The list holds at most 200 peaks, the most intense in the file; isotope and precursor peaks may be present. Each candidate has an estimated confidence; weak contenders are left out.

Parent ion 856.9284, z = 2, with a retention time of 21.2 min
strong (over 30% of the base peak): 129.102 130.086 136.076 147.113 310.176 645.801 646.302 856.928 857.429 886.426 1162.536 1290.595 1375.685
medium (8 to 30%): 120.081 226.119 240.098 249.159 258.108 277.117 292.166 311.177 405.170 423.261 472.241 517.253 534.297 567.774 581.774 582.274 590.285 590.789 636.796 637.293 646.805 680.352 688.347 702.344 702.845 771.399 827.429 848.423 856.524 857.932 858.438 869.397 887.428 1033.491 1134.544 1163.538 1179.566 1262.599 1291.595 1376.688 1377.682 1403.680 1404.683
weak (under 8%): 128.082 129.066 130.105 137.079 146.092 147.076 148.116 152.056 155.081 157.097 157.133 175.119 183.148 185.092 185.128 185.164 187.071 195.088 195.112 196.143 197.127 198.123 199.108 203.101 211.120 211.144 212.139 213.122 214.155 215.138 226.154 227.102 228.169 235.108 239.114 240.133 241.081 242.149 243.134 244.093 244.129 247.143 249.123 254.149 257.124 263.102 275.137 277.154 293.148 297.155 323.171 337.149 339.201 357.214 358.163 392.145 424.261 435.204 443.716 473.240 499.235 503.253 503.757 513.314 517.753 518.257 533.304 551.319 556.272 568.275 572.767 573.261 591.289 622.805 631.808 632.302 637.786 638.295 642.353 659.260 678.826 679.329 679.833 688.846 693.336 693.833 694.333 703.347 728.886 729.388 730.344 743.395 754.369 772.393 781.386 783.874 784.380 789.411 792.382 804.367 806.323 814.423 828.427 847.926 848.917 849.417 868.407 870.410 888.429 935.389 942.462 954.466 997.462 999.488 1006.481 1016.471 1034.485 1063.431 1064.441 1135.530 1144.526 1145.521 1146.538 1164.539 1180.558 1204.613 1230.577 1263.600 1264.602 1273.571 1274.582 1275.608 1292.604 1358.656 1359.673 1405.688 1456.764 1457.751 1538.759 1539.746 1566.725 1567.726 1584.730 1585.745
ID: KVEREEDFEQLYK [0.99]
Modifications: none | Error: +0.3 ppm | Share of listed intensity explained: 72% | Bonds covered: 11 of 12 | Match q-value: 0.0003 | Order not fixed by the main ion series: K1-V2
Peak labels: 147.11 is y1; 310.18 is y2; 423.26 is y3; 551.32 is y4; 827.43 is y6; 942.46 is y7; 678.83 is y10++; 228.17 is b2; 357.21 is b3; 513.31 is b4; 642.35 is b5; 771.40 is b6; 886.43 is b7; 443.72 is b7++; 1033.49 is b8; 517.25 is b8++; 1162.54 is b9; 581.77 is b9++; 1290.60 is b10; 645.80 is b10++; 1403.68 is b11; 702.34 is b11++; 783.87 is b12++; 129.10 is y1-H2O; 130.09 is y1-NH3; 292.17 is y2-H2O; 293.15 is y2-NH3; 533.30 is y4-H2O; 534.30 is y4-NH3; 1567.73 is y12-NH3; 211.14 is b2-NH3; 339.20 is b3-H2O; 754.37 is b6-NH3; 869.40 is b7-NH3; 435.20 is b7-NH3++; 1016.47 is b8-NH3; 1144.53 is b9-H2O; 572.77 is b9-H2O++; 573.26 is b9-NH3++; 1273.57 is b10-NH3; 636.80 is b10-H2O++; 637.29 is b10-NH3++; 693.34 is b11-H2O++; 693.83 is b11-NH3++; 1134.54 is a9; 1262.60 is a10; 1375.69 is a11; 847.93 is parent-H2O++; 856.93 is parent++; 214.16 is internal QL-CO; 235.11 is internal DF-CO; 240.10 is internal EQ-H2O; 242.15 is internal QL; 249.12 is internal FE-CO; 249.16 is internal LY-CO; 258.11 is internal EQ; 263.10 is internal DF; 277.12 is internal FE; 277.15 is internal LY; 392.15 is internal EDF; 518.26 is internal FEQL; 120.08 is immonium F; 136.08 is immonium Y; 130.11 is y1-H2O 13C; 137.08 is immonium Y 13C; 148.12 is y1 13C; 311.18 is y2 13C; 424.26 is y3 13C; 517.75 is b8++ 13C; 582.27 is b9++ 13C; 646.30 is b10++ 13C; 646.81 is b10++ 13C2; 679.33 is y10++ 13C; 694.33 is b11-NH3++ 13C; 702.85 is b11++ 13C; 703.35 is b11++ 13C2; 784.38 is b12++ 13C; 828.43 is y6 13C; 857.43 is parent++ 13C; 857.93 is parent++ 13C2; 858.44 is parent++ 13C3; 887.43 is b7 13C; 888.43 is b7 13C2; 1145.52 is b9-H2O 13C; 1163.54 is b9 13C; 1164.54 is b9 13C2; 1263.60 is a10 13C; 1264.60 is a10 13C2; 1274.58 is b10-NH3 13C; 1291.60 is b10 13C; 1292.60 is b10 13C2; 1376.69 is a11 13C; 1377.68 is a11 13C2; 1404.68 is b11 13C; 1405.69 is b11 13C2

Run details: The sample: organism: Alternaria alternata; material: resting conidia. The proteins had been digested by trypsin. Measured on Q Exactive.